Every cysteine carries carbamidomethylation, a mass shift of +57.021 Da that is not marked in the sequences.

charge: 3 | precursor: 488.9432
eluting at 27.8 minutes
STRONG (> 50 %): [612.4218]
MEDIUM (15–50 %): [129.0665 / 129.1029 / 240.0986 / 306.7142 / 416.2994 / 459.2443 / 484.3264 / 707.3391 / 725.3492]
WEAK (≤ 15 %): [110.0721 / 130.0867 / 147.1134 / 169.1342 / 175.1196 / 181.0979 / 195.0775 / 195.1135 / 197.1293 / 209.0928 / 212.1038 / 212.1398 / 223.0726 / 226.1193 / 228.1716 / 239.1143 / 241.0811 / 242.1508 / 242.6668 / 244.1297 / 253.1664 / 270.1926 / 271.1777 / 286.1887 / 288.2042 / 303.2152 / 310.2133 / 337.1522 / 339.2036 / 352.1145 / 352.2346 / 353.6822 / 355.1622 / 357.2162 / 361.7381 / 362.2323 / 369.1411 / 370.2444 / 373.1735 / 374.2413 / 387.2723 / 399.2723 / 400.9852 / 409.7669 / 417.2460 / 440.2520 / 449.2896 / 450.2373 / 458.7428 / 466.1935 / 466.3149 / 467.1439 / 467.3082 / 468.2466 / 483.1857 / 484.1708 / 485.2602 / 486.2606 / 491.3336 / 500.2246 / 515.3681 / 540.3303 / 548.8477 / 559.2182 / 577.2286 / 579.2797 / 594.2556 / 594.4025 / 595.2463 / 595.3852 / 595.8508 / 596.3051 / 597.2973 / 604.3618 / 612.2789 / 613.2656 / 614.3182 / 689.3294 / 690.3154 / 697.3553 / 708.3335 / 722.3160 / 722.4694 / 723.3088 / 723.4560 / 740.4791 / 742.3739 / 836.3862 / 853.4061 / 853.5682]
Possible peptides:
  (-17.03)-QQEDKLQPVLRK (secure)
Monoisotopic mass: 1463.8096 Da
Source protein: Inhibitory synaptic factor 2A (INSYN2A, Q6ZSG2)
Position in protein: 426-437
Stretches of unproven order: Q1-Q2
Marked peaks: 147.1134 = y1, 303.2152 = y2, 416.2994 = y3, 515.3681 = y4, 612.4218 = y5, 306.7142 = y5++, 740.4791 = y6, 853.5682 = y7, 491.3336 = y8++, 548.8477 = y9++, 240.0986 = b2, 369.1411 = b3, 484.1708 = b4, 725.3492 = b6, 853.4061 = b7, 129.1029 = y1-H2O, 130.0867 = y1-NH3, 286.1887 = y2-NH3, 399.2723 = y3-NH3, 723.4560 = y6-NH3, 362.2323 = y6-NH3++, 540.3303 = y9-NH3++, 604.3618 = y10-H2O++, 223.0726 = b2-NH3, 352.1145 = b3-NH3, 467.1439 = b4-NH3, 594.2556 = b5-H2O, 707.3391 = b6-H2O, 836.3862 = b7-NH3, 212.1038 = a2, 697.3553 = a6, 169.1342 = PV-CO internal, 197.1293 = PV internal, 226.1193 = QP internal, 242.1508 = LQ internal, 244.1297 = DK internal, 270.1926 = LR internal, 310.2133 = PVL internal, 339.2036 = LQP internal, 355.1622 = EDK-H2O internal, 357.2162 = DKL internal, 370.2444 = KLQ internal, 373.1735 = EDK internal, 466.3149 = PVLR internal, 486.2606 = EDKL internal

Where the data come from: Species: Homo sapiens. Protease for the digest: trypsin. Method used for fragmentation: HCD.